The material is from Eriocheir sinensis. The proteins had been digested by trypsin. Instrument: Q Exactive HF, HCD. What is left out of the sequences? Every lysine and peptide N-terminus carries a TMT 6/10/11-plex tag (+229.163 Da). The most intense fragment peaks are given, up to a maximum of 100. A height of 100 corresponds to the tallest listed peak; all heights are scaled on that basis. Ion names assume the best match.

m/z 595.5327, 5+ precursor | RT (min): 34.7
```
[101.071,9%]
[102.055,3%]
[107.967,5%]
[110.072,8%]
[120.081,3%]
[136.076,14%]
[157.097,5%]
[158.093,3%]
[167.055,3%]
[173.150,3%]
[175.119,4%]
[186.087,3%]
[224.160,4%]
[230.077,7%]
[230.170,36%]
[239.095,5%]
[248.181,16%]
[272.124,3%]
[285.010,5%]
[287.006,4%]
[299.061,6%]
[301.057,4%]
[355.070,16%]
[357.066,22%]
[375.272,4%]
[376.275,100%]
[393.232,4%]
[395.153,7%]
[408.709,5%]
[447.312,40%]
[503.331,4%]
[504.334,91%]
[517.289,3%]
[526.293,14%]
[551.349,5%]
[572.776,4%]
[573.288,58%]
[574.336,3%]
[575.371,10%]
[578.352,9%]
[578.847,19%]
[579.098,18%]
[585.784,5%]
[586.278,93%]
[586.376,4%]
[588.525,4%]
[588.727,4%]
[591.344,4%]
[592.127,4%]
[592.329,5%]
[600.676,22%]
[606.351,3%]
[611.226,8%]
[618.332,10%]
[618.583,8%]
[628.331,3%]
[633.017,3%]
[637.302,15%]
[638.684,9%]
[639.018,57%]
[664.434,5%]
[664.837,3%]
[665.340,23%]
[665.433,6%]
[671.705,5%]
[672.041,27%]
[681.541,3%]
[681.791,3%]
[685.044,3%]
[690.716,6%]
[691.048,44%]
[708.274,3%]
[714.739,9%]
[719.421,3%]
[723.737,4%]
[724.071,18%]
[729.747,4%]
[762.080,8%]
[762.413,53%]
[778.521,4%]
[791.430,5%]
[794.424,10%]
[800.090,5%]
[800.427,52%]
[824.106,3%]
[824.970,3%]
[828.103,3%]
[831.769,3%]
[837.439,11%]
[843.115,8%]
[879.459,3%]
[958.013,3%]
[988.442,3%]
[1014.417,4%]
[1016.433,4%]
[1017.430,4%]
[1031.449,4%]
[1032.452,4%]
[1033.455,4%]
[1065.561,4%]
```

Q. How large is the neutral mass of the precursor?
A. 2972.627 Da [(m/z − 1.00728) × 5].

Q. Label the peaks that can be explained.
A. {"376.275": "y1", "504.334": "y3", "639.018": "b10^3", "762.413": "b14^3", "800.427": "b15^3", "691.048": "b12^3", "447.312": "y2", "230.170": "tag ion", "672.041": "b11^3", "665.340": "b7^2", "600.676": "b9^3", "724.071": "b13^3", "637.302": "b3", "526.293": "b5^2", "136.076": "imm Y", "575.371": "y4", "578.352": "internal GKY", "843.115": "b17^3", "230.077": "internal DN", "157.097": "internal VG", "592.329": "precursor-17^5 M+1", "224.160": "y2^2", "592.127": "precursor-17^5", "393.232": "b1", "586.376": "internal DIK", "824.106": "b16^3", "272.124": "internal DVG", "158.093": "internal NA-28", "102.055": "imm E", "186.087": "internal NA", "517.289": "b5-18^2"}

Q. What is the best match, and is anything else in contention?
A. YEN[Deamidated]GKYDIKDVGVDNAGAK
How sure: 0.98

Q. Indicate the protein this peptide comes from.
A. Maltose/maltodextrin-binding periplasmic protein (malE, P0AEX9, Escherichia coli), residues 197 to 215.

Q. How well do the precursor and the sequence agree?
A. Computed m/z 595.5326, giving +0.2 ppm error.